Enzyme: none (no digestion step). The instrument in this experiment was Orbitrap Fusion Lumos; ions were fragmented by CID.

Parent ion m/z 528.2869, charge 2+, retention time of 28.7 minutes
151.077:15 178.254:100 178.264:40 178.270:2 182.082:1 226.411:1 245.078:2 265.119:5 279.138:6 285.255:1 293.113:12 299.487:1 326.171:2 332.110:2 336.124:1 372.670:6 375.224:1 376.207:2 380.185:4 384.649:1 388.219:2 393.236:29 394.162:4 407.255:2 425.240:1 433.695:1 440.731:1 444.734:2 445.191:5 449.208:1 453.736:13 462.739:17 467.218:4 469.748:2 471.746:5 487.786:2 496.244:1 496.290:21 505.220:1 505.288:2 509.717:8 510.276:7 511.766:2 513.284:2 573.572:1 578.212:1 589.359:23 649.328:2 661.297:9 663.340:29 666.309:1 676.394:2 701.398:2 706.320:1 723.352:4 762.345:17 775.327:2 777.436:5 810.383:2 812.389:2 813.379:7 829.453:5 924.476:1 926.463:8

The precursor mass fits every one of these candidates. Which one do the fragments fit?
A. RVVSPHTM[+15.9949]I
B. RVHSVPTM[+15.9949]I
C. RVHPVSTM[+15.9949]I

Best fit: C
A count of matched b and y ions gives 6 for A, 8 for B and 10 for C.

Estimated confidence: 99%
Peak annotations: 279.138 = y2 | 336.124 = internal STM[+15.9949] | 375.224 = b3-18 | 376.207 = b3-17 | 380.185 = y3 | 393.236 = b3 | 449.208 = y4-18 | 453.736 = b8-18^2+ | 462.739 = b8^2+ | 467.218 = y4 | 496.290 = parent-64^2+ | 589.359 = b5 | 663.340 = y6 | 676.394 = b6 | 777.436 = b7 | 924.476 = b8